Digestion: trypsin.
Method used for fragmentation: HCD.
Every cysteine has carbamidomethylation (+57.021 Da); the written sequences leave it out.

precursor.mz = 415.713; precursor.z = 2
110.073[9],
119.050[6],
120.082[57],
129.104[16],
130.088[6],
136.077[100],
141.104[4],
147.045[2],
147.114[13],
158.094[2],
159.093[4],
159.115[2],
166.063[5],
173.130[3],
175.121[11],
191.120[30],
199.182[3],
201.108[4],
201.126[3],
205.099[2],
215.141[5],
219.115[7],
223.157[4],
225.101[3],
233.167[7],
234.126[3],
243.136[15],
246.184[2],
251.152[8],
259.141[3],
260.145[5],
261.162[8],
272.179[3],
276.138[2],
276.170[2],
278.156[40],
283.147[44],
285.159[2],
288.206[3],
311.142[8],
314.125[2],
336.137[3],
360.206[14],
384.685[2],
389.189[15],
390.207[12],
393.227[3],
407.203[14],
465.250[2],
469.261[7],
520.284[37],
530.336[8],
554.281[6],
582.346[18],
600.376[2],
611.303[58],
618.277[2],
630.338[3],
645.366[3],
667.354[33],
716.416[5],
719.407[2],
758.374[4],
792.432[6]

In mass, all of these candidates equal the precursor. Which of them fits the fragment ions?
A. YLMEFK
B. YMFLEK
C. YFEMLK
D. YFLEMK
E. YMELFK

D, that is, YFLEMK. Matching the b and y ions to the spectrum gives 2 for A, 2 for B, 4 for C, 6 for D and 2 for E.

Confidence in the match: 0.99
Peak annotations: y1 (147.114) | y2 (278.156) | y3 (407.203) | y4 (520.284) | y5 (667.354) | b2 (311.142) | y1-18 (129.104) | y1-17 (130.088) | y2-18 (260.145) | y3-18 (389.189) | a2 (283.147) | int. LE-28 (215.141) | int. FL-28 (233.167) | int. LE (243.136) | int. FL (261.162) | int. FLE (390.207) | imm F (120.082) | imm Y (136.077)